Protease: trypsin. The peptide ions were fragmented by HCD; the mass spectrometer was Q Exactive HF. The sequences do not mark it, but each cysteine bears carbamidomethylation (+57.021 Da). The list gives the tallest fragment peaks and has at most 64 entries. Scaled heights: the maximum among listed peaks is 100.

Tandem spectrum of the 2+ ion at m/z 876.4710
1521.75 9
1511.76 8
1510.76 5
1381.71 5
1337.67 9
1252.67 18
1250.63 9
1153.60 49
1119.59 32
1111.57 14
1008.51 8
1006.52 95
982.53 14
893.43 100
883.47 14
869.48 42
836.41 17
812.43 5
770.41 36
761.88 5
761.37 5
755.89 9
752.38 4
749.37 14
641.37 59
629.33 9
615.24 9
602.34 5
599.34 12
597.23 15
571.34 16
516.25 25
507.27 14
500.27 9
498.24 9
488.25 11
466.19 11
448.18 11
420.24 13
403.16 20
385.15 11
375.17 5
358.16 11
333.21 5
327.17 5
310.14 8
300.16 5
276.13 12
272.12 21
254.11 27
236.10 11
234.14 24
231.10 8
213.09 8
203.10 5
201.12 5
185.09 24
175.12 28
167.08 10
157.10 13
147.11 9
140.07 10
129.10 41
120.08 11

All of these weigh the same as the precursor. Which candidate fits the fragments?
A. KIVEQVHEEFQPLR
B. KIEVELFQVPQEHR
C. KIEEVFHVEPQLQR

KIEEVFHVEPQLQR, choice C.

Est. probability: 99%
Annotation:
120.08	immonium F
175.12	y1
358.16	internal-EEV
500.27	b4
571.34	a5
599.34	b5
641.37	y5
755.89	y12^2+
770.41	y6
812.43	y13^2+
869.48	y7
883.47	b7
982.53	b8
1006.52	y8
1111.57	b9
1153.60	y9
1252.67	y10
1381.71	y11
1510.76	y12
1511.76	y12 isotope
Another precursor seems to contribute: ETPSSMLLGSNQSSVSK (2+), giving y1 147.11, b2 231.10, y2 234.14, y3 333.21, y4 420.24, y5 507.27, y8 836.41, y9 893.43, y11 1119.59, y12 1250.63, y13 1337.67, y15 1521.75